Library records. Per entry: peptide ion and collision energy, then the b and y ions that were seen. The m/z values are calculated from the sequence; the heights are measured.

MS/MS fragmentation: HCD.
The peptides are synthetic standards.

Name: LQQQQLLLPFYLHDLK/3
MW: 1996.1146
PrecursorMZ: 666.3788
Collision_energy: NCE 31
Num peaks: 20
147.1128 9 y1
242.1499 18 b2
260.1969 10 y2
370.2085 13 b3
375.2238 3 y3
498.2671 7 b4
512.2827 16 y4
516.7793 42 y8^2+
573.3213 7 y9^2+
625.3668 13 y5
626.3256 24 b5
739.4097 34 b6
788.4301 22 y6
852.4938 16 b7
869.4698 8 b14^2+
935.4985 14 y7
965.5778 2 b8
1032.5513 100 y8
1145.6354 15 y9
1258.7194 5 y10

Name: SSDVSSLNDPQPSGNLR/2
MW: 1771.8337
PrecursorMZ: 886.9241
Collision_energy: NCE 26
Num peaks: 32
175.0713 1 b2
175.1190 6 y1
288.2030 5 y2
290.0983 19 b3
389.1667 14 b4
402.2459 2 y3
434.7354 2 y8^2+
459.2674 8 y4
476.1987 9 b5
546.2994 4 y5
563.2308 5 b6
605.8124 1 y11^2+
643.3522 76 y6
649.3284 4 y12^2+
676.3148 8 b7
692.8444 7 y13^2+
742.3786 4 y14^2+
771.4108 4 y7
790.3577 5 b8
799.8921 2 y15^2+
868.4636 100 y8
905.3847 19 b9
983.4905 24 y9
1097.5334 45 y10
1130.4960 14 b11
1210.6174 16 y11
1297.6495 20 y12
1314.5808 1 b13
1384.6815 30 y13
1483.7500 1 y14
1598.7292 2 b16
1598.7769 2 y15

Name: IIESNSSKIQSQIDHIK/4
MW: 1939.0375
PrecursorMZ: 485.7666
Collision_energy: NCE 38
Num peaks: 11
147.1128 100 y1
227.1754 20 b2
260.1969 25 y2
397.2558 33 y3
512.2827 29 y4
625.3668 24 y5
840.4574 23 y7
857.4420 9 y15^2+
897.4733 9 b16^2+
968.5160 15 y8
1081.6000 11 y9

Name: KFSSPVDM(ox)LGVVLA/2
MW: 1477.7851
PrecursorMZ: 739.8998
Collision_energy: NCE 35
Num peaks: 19
203.1390 100 y2
276.1707 5 b2
302.2074 9 y3
363.2027 7 b3
381.1951 6 b7^2+
450.2347 20 b4
454.7128 41 b8^2+
511.2548 15 b9^2+
539.7655 43 b10^2+
547.2875 3 b5
589.2997 14 b11^2+
638.8339 2 b12^2+
646.3559 17 b6
761.3828 26 b7
908.4182 34 b8
1021.5023 21 b9
1078.5238 75 b10
1177.5922 87 b11
1276.6606 27 b12

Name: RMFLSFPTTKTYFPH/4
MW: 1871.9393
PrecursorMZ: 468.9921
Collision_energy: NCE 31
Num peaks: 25
156.0768 100 y1
253.1295 51 y2
288.1489 10 b2
318.1703 1 b5^2+
364.5222 29 y9^3+
396.7056 3 y6^2+
400.1979 10 y3
435.2173 47 b3
447.2294 8 y7^2+
497.7533 17 y8^2+
546.2797 87 y9^2+
548.3013 24 b4
563.2612 6 y4
605.3260 4 b10^2+
619.8138 5 y10^2+
635.3334 61 b5
663.3299 4 y11^2+
664.3090 14 y5
737.3816 2 b12^2+
782.4018 12 b6
792.4039 7 y6
793.4061 3 y13^2+
893.4516 9 y7
994.4993 6 y8
1091.5520 3 y9

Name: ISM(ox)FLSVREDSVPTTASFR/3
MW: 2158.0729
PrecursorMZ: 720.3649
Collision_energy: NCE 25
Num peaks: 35
175.1190 1 y1
201.1234 8 b2
322.1874 1 y2
348.1588 6 b3
390.2060 74 y7^2+
409.2194 2 y3
439.7402 2 y8^2+
475.7600 1 b8^2+
480.2565 4 y4
495.2272 7 b4
581.3042 12 y5
597.7948 3 b10^2+
608.3112 4 b5
641.3108 11 b11^2+
682.3519 13 y6
683.3415 8 y12^2+
690.8450 3 b12^2+
695.3433 1 b6
732.8757 6 y13^2+
739.3714 1 b13^2+
776.3917 32 y14^2+
779.4046 100 y7
789.8953 1 b14^2+
832.9338 23 y15^2+
878.4730 2 y8
906.4680 36 y16^2+
950.5128 1 b8
965.5051 4 y9
979.9857 19 y17^2+
1023.5016 27 y18^2+
1080.5320 1 y10
1194.5823 1 b10
1209.5746 1 y11
1281.6144 9 b11
1380.6827 19 b12

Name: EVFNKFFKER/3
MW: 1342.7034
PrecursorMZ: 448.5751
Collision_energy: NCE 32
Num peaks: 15
175.1190 29 y1
216.6319 1 y3^2+
229.1183 4 b2
290.1661 5 y4^2+
304.1616 24 y2
363.7003 8 y5^2+
427.7478 32 y6^2+
432.2565 47 y3
484.7693 51 y7^2+
558.3035 64 y8^2+
579.3250 77 y4
607.8376 5 y9^2+
726.3933 100 y5
854.4883 25 y6
968.5312 7 y7

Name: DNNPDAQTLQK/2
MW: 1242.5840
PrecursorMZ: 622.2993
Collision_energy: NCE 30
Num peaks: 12
147.1128 33 y1
230.0771 53 b2
275.1714 6 y2
344.1201 14 b3
388.2554 5 y3
450.7429 32 y8^2+
489.3031 13 y4
507.7644 22 y9^2+
688.3988 15 y6
803.4258 14 y7
900.4785 100 y8
1014.5214 10 y9

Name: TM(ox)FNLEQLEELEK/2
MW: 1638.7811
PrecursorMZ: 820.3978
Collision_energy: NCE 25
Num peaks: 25
147.1128 11 y1
249.0903 100 b2
276.1554 14 y2
389.2395 16 y3
396.1588 23 b3
510.2017 22 b4
518.2820 22 y4
623.2858 27 b5
647.3246 24 y5
696.3563 9 y11^2+
752.3284 8 b6
760.4087 23 y6
769.8740 9 y12^2+
880.3869 5 b7
888.4673 32 y7
993.4710 5 b8
1017.5099 66 y8
1122.5135 4 b9
1130.5940 31 y9
1244.6368 39 y10
1251.5562 4 b10
1364.6403 3 b11
1391.7053 92 y11
1493.6829 3 b12
1538.7407 1 y12

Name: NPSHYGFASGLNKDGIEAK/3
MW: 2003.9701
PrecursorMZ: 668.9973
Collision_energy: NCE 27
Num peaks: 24
147.1128 46 y1
212.1030 27 b2
218.1499 68 y2
436.1939 12 b4
437.7351 10 y8^2+
517.2980 27 y5
522.7878 16 y10^2+
566.3038 22 y11^2+
599.2573 10 b5
632.3250 27 y6
656.2787 10 b6
703.8674 47 y14^2+
744.8469 18 b14^2+
760.4199 18 y7
785.3990 77 y15^2+
803.3471 12 b7
829.8997 12 b16^2+
853.9285 100 y16^2+
894.4210 41 b17^2+
897.4445 47 y17^2+
961.4163 10 b9
1018.4377 19 b10
1044.5684 12 y10
1131.6005 10 y11

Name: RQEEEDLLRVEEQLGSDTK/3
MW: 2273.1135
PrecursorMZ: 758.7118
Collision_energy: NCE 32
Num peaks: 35
147.1128 15 y1
248.1605 55 y2
285.1670 1 b2
363.1874 4 y3
414.2096 3 b3
450.2195 4 y4
507.2409 8 y5
507.2485 8 b8^2+
543.2521 3 b4
585.2991 6 b9^2+
620.3250 3 y6
631.3228 1 y11^2+
634.8333 2 b10^2+
672.2947 3 b5
699.3546 10 b11^2+
744.4069 21 y13^2+
748.3835 2 y7
763.8759 15 b12^2+
787.3217 25 b6
801.9203 2 y14^2+
827.9052 22 b13^2+
866.4416 2 y15^2+
877.4261 3 y8
884.4472 10 b14^2+
900.4058 4 b7
912.9579 11 b15^2+
930.9629 2 y16^2+
956.4739 7 b16^2+
995.4842 1 y17^2+
1006.4688 5 y9
1013.4898 3 b8
1013.9874 100 b17^2+
1059.5134 2 y18^2+
1064.5112 10 b18^2+
1105.5371 2 y10

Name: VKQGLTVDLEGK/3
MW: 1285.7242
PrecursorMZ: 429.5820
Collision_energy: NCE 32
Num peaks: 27
147.1128 14 y1
204.1343 95 y2
207.1290 1 b4^2+
223.6341 2 y4^2+
228.1707 10 b2
263.6710 1 b5^2+
314.1949 5 b6^2+
330.6818 3 y6^2+
333.1768 45 y3
356.2292 6 b3
363.7291 1 b7^2+
381.2056 1 y7^2+
413.2507 5 b4
421.2425 1 b8^2+
446.2609 44 y4
526.3348 7 b5
542.3058 1 b10^2+
561.2878 100 y5
594.3351 5 y11^2+
627.3824 13 b6
660.3563 27 y6
726.4509 1 b7
761.4039 12 y7
841.4778 2 b8
874.4880 1 y8
931.5095 3 y9
1059.5681 1 y10

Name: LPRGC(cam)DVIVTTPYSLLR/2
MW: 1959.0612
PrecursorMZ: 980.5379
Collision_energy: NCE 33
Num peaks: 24
175.1190 48 y1
211.1441 4 b2
288.2030 3 y2
367.2452 12 b3
488.3191 2 y4
556.3000 2 b10^2+
699.3243 100 b6
748.4352 15 y6
798.3927 9 b7
849.4828 9 y7
875.4694 32 y15^2+
911.4767 11 b8
923.9958 11 y16^2+
950.5306 23 y8
1010.5452 13 b9
1049.5990 20 y9
1111.5929 7 b10
1162.6830 18 y10
1212.6405 15 b11
1261.7515 70 y11
1376.7784 6 y12
1472.7566 2 b13
1593.8304 13 y14
1785.9568 3 b16

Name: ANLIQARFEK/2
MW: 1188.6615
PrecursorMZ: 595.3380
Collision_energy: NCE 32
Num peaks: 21
147.1128 11 y1
186.0873 93 b2
276.1554 3 y2
299.1714 60 b3
389.7140 4 y6^2+
412.2554 5 b4
423.2238 4 y3
446.2560 12 y7^2+
502.7980 19 y8^2+
540.3140 1 b5
559.8195 11 y9^2+
579.3250 8 y4
611.3511 1 b6
650.3621 31 y5
767.4523 5 b7
778.4206 100 y6
891.5047 65 y7
914.5207 3 b8
1004.5887 23 y8
1043.5632 10 b9
1118.6317 1 y9